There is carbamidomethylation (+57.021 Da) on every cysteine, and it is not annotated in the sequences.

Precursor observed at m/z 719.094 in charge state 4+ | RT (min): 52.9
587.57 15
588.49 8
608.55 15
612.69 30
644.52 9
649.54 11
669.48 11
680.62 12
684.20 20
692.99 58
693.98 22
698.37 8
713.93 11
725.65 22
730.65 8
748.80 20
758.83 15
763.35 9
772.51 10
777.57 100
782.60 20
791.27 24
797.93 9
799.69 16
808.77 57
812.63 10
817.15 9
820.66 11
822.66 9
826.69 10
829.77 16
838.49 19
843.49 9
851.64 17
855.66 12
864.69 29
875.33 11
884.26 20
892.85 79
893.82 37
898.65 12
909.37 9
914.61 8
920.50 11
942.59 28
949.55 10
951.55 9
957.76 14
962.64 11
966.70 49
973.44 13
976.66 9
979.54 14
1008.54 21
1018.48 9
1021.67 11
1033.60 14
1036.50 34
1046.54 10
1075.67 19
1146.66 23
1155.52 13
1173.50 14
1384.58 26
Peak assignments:
mz,ion
777.57,y7
979.54,y9
1036.50,y10
1173.50,y11
587.57,y11++
1384.58,y13
692.99,y13++
864.69,y16++
892.85,y17++
966.70,y18++
1046.54,y19++
612.69,b6
725.65,b7
782.60,b8
942.59,b9
1146.66,b11
Peptide candidates:
  LAKGEIIGCFGLTEPNHGSDPGSMETR (0.99)
Modified residues: only the fixed ones
Theoretical neutral mass: 2872.3484 Da
Share of listed intensity explained: 45%
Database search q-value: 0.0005
Protein's organism: Pogona vitticeps
Observed mass: 2872.347 Da
Residues whose order the peaks leave open: L1-I6, L12-E14, P15-N16, S19-D20, P21-R27

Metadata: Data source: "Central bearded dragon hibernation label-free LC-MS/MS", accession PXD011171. The origin of the sample is Pogona vitticeps. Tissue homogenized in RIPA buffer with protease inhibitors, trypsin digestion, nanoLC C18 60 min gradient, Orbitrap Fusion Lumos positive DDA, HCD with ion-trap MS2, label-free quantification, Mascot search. Digestion protease: trypsin. The instrument used was Orbitrap Fusion Lumos. The fragment scans are low resolution (about ±0.5 m/z).